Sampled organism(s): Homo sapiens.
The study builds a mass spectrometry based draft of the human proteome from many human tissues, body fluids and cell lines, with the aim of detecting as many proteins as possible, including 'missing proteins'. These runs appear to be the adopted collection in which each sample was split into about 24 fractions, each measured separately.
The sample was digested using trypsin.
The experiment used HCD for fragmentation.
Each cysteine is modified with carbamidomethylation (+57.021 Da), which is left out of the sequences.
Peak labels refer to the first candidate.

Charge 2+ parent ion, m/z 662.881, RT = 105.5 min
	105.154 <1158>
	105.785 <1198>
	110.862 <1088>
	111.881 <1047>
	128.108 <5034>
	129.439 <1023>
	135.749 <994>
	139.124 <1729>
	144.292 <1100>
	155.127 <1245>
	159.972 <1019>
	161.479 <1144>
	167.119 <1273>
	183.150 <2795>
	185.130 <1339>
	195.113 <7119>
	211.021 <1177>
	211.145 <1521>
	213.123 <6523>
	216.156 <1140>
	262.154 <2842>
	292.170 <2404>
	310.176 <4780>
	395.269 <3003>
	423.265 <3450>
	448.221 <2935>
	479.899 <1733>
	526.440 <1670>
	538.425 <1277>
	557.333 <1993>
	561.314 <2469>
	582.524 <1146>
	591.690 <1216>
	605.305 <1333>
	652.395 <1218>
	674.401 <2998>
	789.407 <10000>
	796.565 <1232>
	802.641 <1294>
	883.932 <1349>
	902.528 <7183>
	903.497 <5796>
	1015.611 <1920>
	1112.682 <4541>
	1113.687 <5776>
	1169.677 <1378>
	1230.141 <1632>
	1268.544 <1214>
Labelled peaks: 262.154 = y2, 448.221 = y4, 789.407 = y7, 213.123 = b2, 310.176 = b3, 423.265 = b4, 195.113 = b2-H2O, 292.170 = b3-H2O, 128.108 = a1, 185.130 = a2, 395.269 = a4
Candidates:
#1 [+42.0106]-LGPLLDILADSR - confident
Molecular formula: C59H101N15O19
Monoisotopic mass: 1323.7398 Da
Intensity explained: 41%
Cleavages seen: 6 of 11
Organism: Homo sapiens
Neutral mass: 1323.747 Da
Residues whose order the peaks leave open: L1-G2, D6-L8, A9-D10, S11-R12